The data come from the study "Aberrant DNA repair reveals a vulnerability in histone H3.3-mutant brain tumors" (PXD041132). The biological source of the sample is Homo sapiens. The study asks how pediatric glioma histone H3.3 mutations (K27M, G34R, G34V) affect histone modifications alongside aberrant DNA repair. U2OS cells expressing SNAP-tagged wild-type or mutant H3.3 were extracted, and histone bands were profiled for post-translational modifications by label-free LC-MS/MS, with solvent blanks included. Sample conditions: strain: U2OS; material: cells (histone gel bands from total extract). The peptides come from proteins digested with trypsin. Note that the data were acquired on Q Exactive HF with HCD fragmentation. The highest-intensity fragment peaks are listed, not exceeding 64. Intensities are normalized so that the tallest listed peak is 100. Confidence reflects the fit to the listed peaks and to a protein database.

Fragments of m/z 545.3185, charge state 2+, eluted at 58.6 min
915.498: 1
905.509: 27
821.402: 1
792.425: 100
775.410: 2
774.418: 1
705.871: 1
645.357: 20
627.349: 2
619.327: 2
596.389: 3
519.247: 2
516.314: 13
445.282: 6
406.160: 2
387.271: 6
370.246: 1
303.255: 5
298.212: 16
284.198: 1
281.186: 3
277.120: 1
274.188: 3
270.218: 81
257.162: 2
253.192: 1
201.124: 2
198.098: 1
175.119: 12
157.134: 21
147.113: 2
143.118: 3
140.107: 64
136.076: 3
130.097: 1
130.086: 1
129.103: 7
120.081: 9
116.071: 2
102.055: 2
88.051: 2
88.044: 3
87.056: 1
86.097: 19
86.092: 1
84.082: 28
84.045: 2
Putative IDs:
* K[Propionyl]LFEELVR: 90%
Molecular formula: C51H84N12O14
Calculated monoisotopic mass: 1088.6230 Da
Species: Homo sapiens
Neutral mass: 1088.622 Da
Peak identities: 84.045 immonium E-H2O, 86.097 immonium L/I, 102.055 immonium E, 120.081 immonium F, 157.134 a1+, 175.119 y1+, 257.162 y2-NH3+, 270.218 a2+, 274.188 y2+, 277.120 int(FE), 281.186 b2-NH3+, 298.212 b2+, 370.246 y3-NH3+, 387.271 y3+, 406.160 int(FEE), 445.282 b3+, 516.314 y4+, 519.247 int(LFEE), 627.349 y5-H2O+, 645.357 y5+, 774.418 y6-H2O+, 792.425 y6+, 905.509 y7+